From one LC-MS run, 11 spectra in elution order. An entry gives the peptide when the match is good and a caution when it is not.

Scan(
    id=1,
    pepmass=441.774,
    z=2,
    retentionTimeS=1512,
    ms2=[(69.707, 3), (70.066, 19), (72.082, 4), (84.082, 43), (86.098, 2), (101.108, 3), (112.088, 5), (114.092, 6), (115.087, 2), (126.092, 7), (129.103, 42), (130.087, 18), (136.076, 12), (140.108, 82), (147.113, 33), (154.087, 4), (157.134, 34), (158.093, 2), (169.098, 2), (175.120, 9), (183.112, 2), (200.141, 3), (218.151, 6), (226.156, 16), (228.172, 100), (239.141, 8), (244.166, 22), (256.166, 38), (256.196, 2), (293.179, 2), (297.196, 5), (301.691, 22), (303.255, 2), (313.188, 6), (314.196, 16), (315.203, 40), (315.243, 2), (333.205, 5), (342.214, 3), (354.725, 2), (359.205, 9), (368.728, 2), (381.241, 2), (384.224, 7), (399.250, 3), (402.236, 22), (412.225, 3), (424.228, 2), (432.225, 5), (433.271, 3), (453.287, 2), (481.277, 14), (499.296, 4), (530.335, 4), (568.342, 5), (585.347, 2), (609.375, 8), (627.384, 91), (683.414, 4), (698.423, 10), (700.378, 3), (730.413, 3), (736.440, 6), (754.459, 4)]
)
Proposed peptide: K(+56.03)APKSPAK, 0.90
Interpreted peaks:
147.113 y1 +K
218.151 y2 +A
315.203 y3 +P
402.236 y4 +S
530.335 y5 +K
627.384 y6 +P
314.196 y6++
698.423 y7 +A
256.166 b2 +K(+56.03)A
568.342 b5 +PKS
333.205 b6++ +P
736.440 b7 +A
368.728 b7++
129.103 y1-H2O
130.087 y1-NH3
200.141 y2-H2O
297.196 y3-H2O
384.224 y4-H2O
609.375 y6-H2O
239.141 b2-NH3
157.134 a1
228.172 a2
169.098 internal-AP
226.156 internal-PK
313.188 internal-PKS
481.277 internal-PKSPA
70.066 immonium P
84.082 immonium K-NH3
101.108 immonium K

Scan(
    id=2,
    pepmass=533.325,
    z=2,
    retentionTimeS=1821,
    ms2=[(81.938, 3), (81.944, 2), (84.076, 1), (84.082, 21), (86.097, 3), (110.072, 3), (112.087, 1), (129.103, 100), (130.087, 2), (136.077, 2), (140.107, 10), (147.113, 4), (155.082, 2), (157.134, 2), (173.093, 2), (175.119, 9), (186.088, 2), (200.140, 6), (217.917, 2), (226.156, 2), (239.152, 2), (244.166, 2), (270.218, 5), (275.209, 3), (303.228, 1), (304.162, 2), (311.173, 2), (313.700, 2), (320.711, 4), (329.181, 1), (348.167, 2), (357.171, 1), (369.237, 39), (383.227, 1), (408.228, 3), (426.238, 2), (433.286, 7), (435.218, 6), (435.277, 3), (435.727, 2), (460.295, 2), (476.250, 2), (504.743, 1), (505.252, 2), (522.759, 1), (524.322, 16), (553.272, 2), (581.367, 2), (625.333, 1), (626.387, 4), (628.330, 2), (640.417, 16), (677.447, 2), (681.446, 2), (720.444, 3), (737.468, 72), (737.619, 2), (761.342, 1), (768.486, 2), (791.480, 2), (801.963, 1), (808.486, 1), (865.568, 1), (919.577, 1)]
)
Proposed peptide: EAKPPK(+56.03)K(+56.03)R, 0.85
Interpreted peaks:
175.119 y1 +R
640.417 y4 +PK(+56.03)K(+56.03)
320.711 y4++
737.468 y5 +P
369.237 y5++
865.568 y6 +K
433.286 y6++
329.181 b3 +EAK
426.238 b4 +P
720.444 y5-NH3
919.577 y7-NH3
460.295 y7-NH3++
311.173 b3-H2O
408.228 b4-H2O
173.093 a2
524.322 p-H2O++
200.140 internal-AK
226.156 internal-KP
84.082 immonium K-NH3
112.087 immonium R-NH3

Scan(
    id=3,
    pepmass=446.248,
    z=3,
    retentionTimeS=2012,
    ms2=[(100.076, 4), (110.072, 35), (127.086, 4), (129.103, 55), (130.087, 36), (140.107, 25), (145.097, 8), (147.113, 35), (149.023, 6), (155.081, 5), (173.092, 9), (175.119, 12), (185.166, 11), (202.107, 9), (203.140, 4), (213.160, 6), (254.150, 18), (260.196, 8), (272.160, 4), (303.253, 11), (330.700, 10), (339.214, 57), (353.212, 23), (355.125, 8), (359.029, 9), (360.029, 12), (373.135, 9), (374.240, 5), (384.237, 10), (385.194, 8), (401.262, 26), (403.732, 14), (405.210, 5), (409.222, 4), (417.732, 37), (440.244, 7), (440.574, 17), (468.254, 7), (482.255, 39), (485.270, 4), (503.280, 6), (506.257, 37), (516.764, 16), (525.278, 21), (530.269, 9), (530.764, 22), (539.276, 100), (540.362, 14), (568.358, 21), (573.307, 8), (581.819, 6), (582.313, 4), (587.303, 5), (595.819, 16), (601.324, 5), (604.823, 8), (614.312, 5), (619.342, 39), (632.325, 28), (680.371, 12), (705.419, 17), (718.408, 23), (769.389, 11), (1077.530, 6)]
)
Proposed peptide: RLNK(+56.03)HEENLK, 0.90
Interpreted peaks:
147.113 y1 +K
260.196 y2 +L
374.240 y3 +N
503.280 y4 +E
632.325 y5 +E
769.389 y6 +H
385.194 y6++
384.237 b3 +RLN
568.358 b4 +K(+56.03)
705.419 b5 +H
353.212 b5++
417.732 b6++ +E
482.255 b7++ +E
1077.530 b8 +N
539.276 b8++
595.819 b9++ +L
129.103 y1-H2O
130.087 y1-NH3
485.270 y4-H2O
614.312 y5-H2O
468.254 y7-H2O++
525.278 y8-H2O++
581.819 y9-H2O++
582.313 y9-NH3++
127.086 b2-NH3++
409.222 b6-NH3++
530.269 b8-H2O++
530.764 b8-NH3++
587.303 b9-NH3++
540.362 a4
440.244 p-H2O+++
440.574 p-NH3+++
355.125 internal-EEN-H2O
373.135 internal-EEN
110.072 immonium H

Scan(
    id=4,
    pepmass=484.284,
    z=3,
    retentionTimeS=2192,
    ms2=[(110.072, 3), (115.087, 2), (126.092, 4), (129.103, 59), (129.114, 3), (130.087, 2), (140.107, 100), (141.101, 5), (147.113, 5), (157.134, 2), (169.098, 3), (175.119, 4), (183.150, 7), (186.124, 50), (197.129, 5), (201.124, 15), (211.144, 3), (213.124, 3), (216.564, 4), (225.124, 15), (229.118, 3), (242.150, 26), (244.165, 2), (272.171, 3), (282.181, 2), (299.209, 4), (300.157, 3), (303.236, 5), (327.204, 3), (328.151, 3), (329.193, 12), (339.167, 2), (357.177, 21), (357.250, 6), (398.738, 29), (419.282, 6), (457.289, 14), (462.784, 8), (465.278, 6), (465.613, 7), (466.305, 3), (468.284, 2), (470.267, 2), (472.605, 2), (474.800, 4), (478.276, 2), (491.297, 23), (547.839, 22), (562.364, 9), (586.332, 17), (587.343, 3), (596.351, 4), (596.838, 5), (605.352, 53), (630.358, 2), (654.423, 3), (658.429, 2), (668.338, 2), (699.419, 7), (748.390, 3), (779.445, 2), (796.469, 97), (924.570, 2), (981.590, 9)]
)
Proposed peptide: GK(+56.03)DIGKPIEKGPR, 0.90
Interpreted peaks:
175.119 y1 +R
272.171 y2 +P
329.193 y3 +G
457.289 y4 +K
586.332 y5 +E
699.419 y6 +I
796.469 y7 +P
398.738 y7++
924.570 y8 +K
462.784 y8++
981.590 y9 +G
491.297 y9++
547.839 y10++ +I
605.352 y11++ +D
465.278 y12+++ +K(+56.03)
242.150 b2 +GK(+56.03)
357.177 b3 +D
470.267 b4 +I
779.445 y7-NH3
596.351 y11-H2O++
596.838 y11-NH3++
225.124 b2-NH3
339.167 b3-H2O
630.358 b12-NH3++
478.276 p-H2O+++
183.150 internal-PI-CO
186.124 internal-GK
201.124 internal-DI-CO
211.144 internal-PI
229.118 internal-DI
299.209 internal-IGK
300.157 internal-K(+56.03)D
468.284 internal-KPIE
129.114 immonium R
465.613 y12+++ M+1

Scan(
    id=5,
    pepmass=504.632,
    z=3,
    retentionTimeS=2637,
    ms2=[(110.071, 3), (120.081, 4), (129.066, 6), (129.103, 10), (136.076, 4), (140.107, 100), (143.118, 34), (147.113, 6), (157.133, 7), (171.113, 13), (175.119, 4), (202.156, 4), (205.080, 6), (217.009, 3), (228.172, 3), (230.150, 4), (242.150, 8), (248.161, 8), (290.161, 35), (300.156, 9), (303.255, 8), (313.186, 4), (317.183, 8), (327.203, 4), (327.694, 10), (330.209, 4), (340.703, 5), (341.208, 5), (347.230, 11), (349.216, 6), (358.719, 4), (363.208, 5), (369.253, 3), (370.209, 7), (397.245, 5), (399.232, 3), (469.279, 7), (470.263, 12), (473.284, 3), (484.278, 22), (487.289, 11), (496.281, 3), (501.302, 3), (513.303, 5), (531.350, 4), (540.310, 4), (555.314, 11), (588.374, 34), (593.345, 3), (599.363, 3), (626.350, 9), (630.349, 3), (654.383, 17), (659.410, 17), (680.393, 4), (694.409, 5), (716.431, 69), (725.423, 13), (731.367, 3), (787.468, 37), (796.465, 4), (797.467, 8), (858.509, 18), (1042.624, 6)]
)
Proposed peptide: unidentified

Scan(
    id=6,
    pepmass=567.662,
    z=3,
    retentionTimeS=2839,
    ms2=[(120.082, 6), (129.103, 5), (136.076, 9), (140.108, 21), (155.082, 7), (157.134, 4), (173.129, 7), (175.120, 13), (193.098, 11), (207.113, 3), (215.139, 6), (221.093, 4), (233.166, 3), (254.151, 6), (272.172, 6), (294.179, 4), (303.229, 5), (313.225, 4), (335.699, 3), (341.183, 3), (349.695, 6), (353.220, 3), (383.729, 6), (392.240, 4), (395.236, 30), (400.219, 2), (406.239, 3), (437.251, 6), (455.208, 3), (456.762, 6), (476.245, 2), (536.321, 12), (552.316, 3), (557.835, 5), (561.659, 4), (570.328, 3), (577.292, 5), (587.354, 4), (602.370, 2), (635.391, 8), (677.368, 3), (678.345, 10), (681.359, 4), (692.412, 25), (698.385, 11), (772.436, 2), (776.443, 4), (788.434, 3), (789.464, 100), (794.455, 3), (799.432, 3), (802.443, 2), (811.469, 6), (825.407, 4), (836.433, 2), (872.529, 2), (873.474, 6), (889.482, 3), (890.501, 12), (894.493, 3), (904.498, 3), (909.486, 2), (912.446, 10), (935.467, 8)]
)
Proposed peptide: KK(+56.03)QEQLTPGVVYVR, 0.85 / K(+56.03)KQEQLTPGVVYVR, 0.05
These differ only in where the modification sits.
Interpreted peaks (first sequence):
175.120 y1 +R
437.251 y3 +YV
536.321 y4 +V
635.391 y5 +V
692.412 y6 +G
789.464 y7 +P
395.236 y7++
313.225 b2 +KK(+56.03)
570.328 b4 +QE
698.385 b5 +Q
349.695 b5++
811.469 b6 +L
406.239 b6++
456.762 b7++ +T
772.436 y7-NH3
552.316 b4-H2O
681.359 b5-NH3
341.183 b5-NH3++
561.659 p-H2O+++
155.082 internal-PG
215.139 internal-LT
254.151 internal-PGV
353.220 internal-PGVV
136.076 immonium Y

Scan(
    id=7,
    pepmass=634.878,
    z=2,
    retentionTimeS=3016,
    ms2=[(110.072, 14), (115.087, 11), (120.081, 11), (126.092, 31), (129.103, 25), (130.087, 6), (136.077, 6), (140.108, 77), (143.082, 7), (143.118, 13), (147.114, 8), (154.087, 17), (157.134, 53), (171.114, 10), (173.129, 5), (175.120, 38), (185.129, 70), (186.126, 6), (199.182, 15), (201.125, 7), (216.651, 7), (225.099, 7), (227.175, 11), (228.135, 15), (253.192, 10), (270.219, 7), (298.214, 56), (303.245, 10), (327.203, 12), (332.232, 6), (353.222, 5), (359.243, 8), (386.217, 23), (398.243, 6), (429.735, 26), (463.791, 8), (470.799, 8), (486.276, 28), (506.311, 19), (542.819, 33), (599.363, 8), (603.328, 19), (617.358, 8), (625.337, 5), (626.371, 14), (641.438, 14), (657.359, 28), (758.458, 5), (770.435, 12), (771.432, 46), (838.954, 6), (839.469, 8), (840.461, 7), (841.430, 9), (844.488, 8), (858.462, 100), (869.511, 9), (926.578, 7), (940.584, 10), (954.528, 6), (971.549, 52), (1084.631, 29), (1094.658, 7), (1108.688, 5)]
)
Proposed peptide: ALLLSHQFK(+56.03)R, 0.90
Interpreted peaks:
175.120 y1 +R
359.243 y2 +K(+56.03)
506.311 y3 +F
771.432 y5 +HQ
386.217 y5++
858.462 y6 +S
429.735 y6++
971.549 y7 +L
486.276 y7++
1084.631 y8 +L
542.819 y8++
599.363 y9++ +L
185.129 b2 +AL
298.214 b3 +L
841.430 y6-NH3
954.528 y7-NH3
157.134 a2
270.219 a3
626.371 p-NH3++
173.129 internal-LS-CO
199.182 internal-LL-CO
201.125 internal-LS
225.099 internal-SH
227.175 internal-LL
110.072 immonium H
120.081 immonium F

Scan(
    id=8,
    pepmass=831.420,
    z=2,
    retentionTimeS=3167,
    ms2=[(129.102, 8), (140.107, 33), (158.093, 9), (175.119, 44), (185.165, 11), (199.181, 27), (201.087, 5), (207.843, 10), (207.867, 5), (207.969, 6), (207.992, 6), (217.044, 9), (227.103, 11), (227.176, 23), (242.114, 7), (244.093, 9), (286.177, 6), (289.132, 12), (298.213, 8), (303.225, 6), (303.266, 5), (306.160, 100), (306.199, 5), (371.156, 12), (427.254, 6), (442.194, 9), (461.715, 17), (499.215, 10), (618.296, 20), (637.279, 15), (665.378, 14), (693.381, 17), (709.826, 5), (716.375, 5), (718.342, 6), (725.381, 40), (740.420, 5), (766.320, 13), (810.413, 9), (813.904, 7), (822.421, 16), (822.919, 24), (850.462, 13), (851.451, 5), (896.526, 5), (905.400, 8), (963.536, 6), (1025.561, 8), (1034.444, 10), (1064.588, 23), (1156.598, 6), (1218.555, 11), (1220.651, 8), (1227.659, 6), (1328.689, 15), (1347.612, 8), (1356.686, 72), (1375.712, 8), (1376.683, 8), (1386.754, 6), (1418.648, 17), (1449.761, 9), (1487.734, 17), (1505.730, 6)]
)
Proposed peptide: LLAEK(+56.03)EREMAEMR, 0.90
Interpreted peaks:
175.119 y1 +R
306.160 y2 +M
637.279 y5 +MAE
766.320 y6 +E
461.715 y7++ +R
618.296 y9++ +K(+56.03)E
718.342 y11++ +AE
227.176 b2 +LL
298.213 b3 +A
427.254 b4 +E
740.420 b6 +K(+56.03)E
896.526 b7 +R
1025.561 b8 +E
1156.598 b9 +M
1227.659 b10 +A
1356.686 b11 +E
1487.734 b12 +M
158.093 y1-NH3
289.132 y2-NH3
905.400 y7-NH3
1034.444 y8-NH3
1218.555 y9-NH3
1347.612 y10-NH3
1418.648 y11-NH3
709.826 y11-NH3++
199.181 a2
1328.689 a11
822.421 p-H2O++
822.919 p-NH3++
201.087 internal-AE

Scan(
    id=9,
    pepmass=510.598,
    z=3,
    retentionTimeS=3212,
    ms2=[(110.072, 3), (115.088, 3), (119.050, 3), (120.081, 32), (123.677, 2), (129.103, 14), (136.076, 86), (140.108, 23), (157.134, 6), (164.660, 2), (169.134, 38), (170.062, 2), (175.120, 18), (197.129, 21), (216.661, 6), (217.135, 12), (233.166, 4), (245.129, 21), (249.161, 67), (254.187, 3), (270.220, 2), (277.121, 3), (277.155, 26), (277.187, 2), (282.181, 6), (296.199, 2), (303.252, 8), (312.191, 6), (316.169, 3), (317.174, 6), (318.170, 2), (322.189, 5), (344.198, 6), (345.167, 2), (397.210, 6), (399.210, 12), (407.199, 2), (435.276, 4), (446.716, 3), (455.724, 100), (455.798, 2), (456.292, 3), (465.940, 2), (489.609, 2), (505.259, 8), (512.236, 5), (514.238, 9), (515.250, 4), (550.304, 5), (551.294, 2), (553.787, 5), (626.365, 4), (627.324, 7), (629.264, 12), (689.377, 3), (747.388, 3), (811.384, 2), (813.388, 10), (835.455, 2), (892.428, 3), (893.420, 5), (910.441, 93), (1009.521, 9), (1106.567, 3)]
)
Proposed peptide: YLFPVPK(+56.03)DDSHR, 0.90
Interpreted peaks:
175.120 y1 +R
399.210 y3 +SH
514.238 y4 +D
629.264 y5 +D
813.388 y6 +K(+56.03)
407.199 y6++
910.441 y7 +P
455.724 y7++
1009.521 y8 +V
505.259 y8++
1106.567 y9 +P
553.787 y9++
627.324 y10++ +F
277.155 b2 +YL
892.428 y7-H2O
893.420 y7-NH3
446.716 y7-H2O++
249.161 a2
169.134 internal-PV-CO
197.129 internal-PV
217.135 internal-FP-CO
245.129 internal-FP
254.187 internal-PK(+56.03)-CO
282.181 internal-PK(+56.03)
344.198 internal-FPV
397.210 internal-PK(+56.03)D
512.236 internal-PK(+56.03)DD
110.072 immonium H
120.081 immonium F
136.076 immonium Y

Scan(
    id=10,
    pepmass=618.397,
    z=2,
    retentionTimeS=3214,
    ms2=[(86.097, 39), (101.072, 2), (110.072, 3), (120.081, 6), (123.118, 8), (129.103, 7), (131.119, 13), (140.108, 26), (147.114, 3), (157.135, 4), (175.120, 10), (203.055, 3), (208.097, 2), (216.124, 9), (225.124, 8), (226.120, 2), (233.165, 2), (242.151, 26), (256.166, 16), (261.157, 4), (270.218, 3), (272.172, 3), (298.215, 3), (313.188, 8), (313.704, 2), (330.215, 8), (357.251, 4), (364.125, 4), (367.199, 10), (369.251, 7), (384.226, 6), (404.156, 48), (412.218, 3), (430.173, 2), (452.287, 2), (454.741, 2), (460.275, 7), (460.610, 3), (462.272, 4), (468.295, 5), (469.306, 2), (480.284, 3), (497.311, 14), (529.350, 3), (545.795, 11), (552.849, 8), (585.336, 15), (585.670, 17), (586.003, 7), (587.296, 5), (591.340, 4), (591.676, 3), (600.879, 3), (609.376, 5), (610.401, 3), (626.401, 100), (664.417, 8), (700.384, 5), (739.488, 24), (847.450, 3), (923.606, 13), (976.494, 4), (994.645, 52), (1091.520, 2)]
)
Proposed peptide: IQAK(+56.03)IPGLK(+56.03)R, 0.90
Interpreted peaks:
175.120 y1 +R
529.350 y4 +GLK(+56.03)
626.401 y5 +P
313.704 y5++
739.488 y6 +I
923.606 y7 +K(+56.03)
994.645 y8 +A
242.151 b2 +IQ
313.188 b3 +A
497.311 b4 +K(+56.03)
610.401 b5 +I
609.376 y5-NH3
225.124 b2-NH3
480.284 b4-NH3
256.166 internal-AK(+56.03)
270.218 internal-K(+56.03)I-CO
298.215 internal-K(+56.03)I
369.251 internal-AK(+56.03)I
384.226 internal-QAK(+56.03)
452.287 internal-K(+56.03)IPG
86.097 immonium L/I
101.072 immonium Q

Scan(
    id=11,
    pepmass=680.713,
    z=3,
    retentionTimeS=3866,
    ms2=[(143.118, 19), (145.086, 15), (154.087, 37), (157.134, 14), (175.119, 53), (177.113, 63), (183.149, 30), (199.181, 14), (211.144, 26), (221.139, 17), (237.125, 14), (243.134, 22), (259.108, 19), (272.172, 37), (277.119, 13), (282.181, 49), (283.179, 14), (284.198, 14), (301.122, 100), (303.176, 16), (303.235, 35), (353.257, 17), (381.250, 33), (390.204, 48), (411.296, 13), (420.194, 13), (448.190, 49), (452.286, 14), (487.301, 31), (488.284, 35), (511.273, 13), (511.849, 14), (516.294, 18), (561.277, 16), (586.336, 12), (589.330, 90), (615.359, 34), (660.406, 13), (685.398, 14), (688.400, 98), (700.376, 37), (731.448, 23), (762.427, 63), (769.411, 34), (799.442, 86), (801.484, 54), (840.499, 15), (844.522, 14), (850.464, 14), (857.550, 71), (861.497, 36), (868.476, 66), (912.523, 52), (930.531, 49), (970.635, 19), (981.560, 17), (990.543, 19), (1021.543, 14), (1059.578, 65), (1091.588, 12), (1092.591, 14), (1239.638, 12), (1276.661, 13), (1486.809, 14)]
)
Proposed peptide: LIK(+56.03)GDGEVLEEIVTK(+56.03)ER, 0.80
Interpreted peaks:
175.119 y1 +R
488.284 y3 +K(+56.03)E
589.330 y4 +T
688.400 y5 +V
801.484 y6 +I
930.531 y7 +E
1059.578 y8 +E
411.296 b3 +LIK(+56.03)
769.411 b7
868.476 b8 +V
981.560 b9 +L
1239.638 b11 +EE
912.523 y7-H2O
850.464 b8-H2O
1092.591 b10-H2O
199.181 a2

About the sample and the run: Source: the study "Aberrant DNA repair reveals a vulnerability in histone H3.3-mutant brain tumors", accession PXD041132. The sample material stems from Homo sapiens. Conditions of this sample: strain: U2OS; material: cells (histone gel bands from total extract). Enzyme: trypsin. Tandem mass spectra were obtained on Q Exactive HF by means of HCD fragmentation.